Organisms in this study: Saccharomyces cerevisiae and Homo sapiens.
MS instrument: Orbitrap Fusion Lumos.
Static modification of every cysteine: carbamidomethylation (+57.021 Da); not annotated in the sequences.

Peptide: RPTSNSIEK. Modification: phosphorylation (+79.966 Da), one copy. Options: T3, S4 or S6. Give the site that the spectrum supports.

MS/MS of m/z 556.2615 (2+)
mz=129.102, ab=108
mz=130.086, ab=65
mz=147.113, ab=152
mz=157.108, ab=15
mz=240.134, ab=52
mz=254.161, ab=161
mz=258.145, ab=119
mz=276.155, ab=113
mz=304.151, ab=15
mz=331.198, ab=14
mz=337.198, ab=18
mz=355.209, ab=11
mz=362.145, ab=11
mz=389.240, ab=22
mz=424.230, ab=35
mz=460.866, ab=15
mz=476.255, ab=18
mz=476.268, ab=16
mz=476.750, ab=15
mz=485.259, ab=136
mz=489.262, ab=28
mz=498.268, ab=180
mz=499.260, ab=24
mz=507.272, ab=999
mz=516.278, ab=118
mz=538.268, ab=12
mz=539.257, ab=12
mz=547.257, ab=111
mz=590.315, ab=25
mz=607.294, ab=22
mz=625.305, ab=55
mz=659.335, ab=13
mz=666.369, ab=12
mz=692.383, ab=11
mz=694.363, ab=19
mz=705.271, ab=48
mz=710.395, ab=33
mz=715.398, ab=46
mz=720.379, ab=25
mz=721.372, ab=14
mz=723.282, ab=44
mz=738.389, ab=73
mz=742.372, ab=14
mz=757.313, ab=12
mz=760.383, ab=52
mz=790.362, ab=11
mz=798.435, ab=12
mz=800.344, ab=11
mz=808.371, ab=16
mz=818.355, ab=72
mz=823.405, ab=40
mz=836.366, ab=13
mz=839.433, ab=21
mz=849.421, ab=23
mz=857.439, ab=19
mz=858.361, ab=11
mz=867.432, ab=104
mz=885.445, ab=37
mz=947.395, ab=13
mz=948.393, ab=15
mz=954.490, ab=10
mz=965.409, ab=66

The modified residue is S4: RPTS(+79.97)NSIEK. Fits S4, not T3: b(3) at 355.209 and y(6) at 757.313. Putting the modification on S4 matches y(4) at 476.268 and y(5) at 590.315; putting it on S6 does not.

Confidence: near certain, 98%
Explained peaks: y(1)-18 129.102 | y(1)-17 130.086 | y(1) 147.113 | b(2) 254.161 | y(2)-18 258.145 | y(2) 276.155 | b(3)-18 337.198 | b(3) 355.209 | b(6)^2 362.145 | y(3) 389.240 | b(4)-98 424.230 | y(4) 476.268 | parent-98^2 507.272 | b(5)-98 538.268 | parent-18^2 547.257 | y(5) 590.315 | b(6)-98 625.305 | y(6)-98 659.335 | b(6)-18 705.271 | b(6) 723.282 | b(7)-98 738.389 | y(6) 757.313 | y(7)-98 760.383 | a(7) 808.371 | b(7)-18 818.355 | b(7) 836.366 | y(8)-98 857.439 | y(7) 858.361 | b(8)-98 867.432 | b(8)-18 947.395 | b(8)-18+i 948.393 | b(8) 965.409